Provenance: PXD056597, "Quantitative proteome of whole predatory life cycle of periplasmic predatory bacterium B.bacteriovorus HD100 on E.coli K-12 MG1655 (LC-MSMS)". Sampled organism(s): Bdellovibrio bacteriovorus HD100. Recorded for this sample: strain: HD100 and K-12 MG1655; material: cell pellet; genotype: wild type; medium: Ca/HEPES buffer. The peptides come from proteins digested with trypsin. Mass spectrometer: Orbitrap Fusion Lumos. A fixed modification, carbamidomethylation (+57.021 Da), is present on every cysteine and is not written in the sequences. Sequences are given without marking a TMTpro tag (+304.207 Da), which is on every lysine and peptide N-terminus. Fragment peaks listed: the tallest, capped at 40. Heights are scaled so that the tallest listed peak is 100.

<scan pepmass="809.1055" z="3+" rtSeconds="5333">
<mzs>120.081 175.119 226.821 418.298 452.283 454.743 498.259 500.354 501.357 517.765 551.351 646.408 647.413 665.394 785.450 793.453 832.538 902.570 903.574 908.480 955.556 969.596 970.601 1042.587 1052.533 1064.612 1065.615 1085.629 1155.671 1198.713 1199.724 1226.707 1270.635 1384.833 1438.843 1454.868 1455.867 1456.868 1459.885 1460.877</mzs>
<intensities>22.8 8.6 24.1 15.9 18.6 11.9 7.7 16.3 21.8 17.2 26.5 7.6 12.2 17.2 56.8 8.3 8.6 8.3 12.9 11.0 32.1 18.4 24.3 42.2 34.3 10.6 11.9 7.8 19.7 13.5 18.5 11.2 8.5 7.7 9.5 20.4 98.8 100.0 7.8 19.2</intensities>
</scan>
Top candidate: FVNQDSGFALSGLPLIESAR
Confidence: firm
Mass error: -1.1 ppm
Explained intensity: 37%
Bonds covered: 12 of 19
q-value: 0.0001
Protein match: Adenylate cyclase, putative (cyaB, Q6MRJ8)
Residues: 358-377
Marked peaks: 175.119 = y1 | 785.450 = y7 | 955.556 = y9 | 1042.587 = y10 | 1155.671 = y11 | 1226.707 = y12 | 452.283 = b1 | 551.351 = b2 | 665.394 = b3 | 793.453 = b4 | 908.480 = b5 | 1052.533 = b7 | 1270.635 = b9 | 120.081 = immonium F